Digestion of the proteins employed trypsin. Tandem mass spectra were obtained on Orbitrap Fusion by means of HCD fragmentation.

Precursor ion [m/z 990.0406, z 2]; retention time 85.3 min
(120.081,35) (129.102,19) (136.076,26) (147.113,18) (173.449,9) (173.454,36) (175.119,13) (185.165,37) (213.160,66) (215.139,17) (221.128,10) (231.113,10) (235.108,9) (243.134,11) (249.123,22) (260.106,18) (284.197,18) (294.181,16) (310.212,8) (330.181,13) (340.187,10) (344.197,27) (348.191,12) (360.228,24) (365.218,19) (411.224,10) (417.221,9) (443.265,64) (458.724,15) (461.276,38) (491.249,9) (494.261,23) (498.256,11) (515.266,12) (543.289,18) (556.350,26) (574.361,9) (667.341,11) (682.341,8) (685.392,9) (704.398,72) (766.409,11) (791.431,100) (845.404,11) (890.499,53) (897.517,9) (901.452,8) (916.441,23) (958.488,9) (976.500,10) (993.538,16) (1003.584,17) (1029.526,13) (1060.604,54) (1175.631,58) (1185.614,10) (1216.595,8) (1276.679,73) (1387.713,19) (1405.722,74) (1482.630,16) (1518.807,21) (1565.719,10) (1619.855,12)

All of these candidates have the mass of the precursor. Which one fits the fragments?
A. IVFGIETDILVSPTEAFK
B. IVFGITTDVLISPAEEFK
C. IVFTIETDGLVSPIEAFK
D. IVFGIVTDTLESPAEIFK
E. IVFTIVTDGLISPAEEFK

Answer: C
Matched b and y ions stand at 7 for A, 5 for B, 19 for C, 7 for D and 9 for E.

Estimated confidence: almost certain
Fragment ions: 147.113 [y1 +K], 294.181 [y2 +F], 365.218 [y3 +A], 494.261 [y4 +E], 704.398 [y6 +PI], 791.431 [y7 +S], 890.499 [y8 +V], 1003.584 [y9 +L], 1060.604 [y10 +G], 1175.631 [y11 +D], 1276.679 [y12 +T], 1405.722 [y13 +E], 1518.807 [y14 +I], 1619.855 [y15 +T], 213.160 [b2 +IV], 360.228 [b3 +F], 461.276 [b4 +T], 574.361 [b5 +I], 976.500 [b9], 129.102 [y1-H2O], 348.191 [y3-NH3], 1387.713 [y13-H2O], 443.265 [b4-H2O], 556.350 [b5-H2O], 685.392 [b6-H2O], 958.488 [b9-H2O], 185.165 [a2], 215.139 [int(TI)], 221.128 [int(FT-CO)], 231.113 [int(FT-H2O)], 243.134 [int(IE)], 249.123 [int(FT)], 340.187 [int(PIE)], 411.224 [int(PIEA)], 491.249 [int(FTIE)], 120.081 [imm. F]